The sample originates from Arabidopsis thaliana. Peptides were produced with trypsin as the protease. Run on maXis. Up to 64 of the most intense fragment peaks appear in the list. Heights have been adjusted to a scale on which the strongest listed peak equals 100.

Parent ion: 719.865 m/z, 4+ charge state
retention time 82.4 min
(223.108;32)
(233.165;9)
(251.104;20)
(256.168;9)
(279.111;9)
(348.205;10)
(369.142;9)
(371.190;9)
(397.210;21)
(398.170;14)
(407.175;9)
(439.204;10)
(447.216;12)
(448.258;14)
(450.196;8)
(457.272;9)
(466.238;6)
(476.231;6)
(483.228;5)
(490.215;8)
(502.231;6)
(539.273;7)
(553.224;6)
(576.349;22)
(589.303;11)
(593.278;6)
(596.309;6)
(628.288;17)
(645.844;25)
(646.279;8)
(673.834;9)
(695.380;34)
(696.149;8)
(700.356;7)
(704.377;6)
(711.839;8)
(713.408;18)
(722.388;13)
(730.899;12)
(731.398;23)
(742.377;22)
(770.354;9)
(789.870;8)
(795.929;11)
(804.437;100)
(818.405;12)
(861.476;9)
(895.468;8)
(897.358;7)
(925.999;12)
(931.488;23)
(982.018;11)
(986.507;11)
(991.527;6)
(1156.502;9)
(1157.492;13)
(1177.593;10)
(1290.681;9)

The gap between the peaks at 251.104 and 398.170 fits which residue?
Subtraction gives 147.066, which matches the residue mass of phenylalanine (F) (147.068).

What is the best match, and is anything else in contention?
SYFMQIEQEIFAVLTDTFHKPGFK (confidence 99%)

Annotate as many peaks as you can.
y(4) = 448.258, y(5) = 576.349, y(6) = 713.408, y(10) = 1177.593, y(10)²⁺ = 589.303, y(11) = 1290.681, y(11)²⁺ = 645.844, y(12)²⁺ = 695.380, y(13)²⁺ = 730.899, y(14)²⁺ = 804.437, b(2) = 251.104, b(3) = 398.170, b(6) = 770.354, b(9) = 1156.502, y(13)-NH3²⁺ = 722.388, y(14)-NH3²⁺ = 795.929, a(2) = 223.108, internal-QIE = 371.190, internal-FMQ = 407.175, internal-MQIE = 502.231

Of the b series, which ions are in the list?
b2, b3, b6 and b9.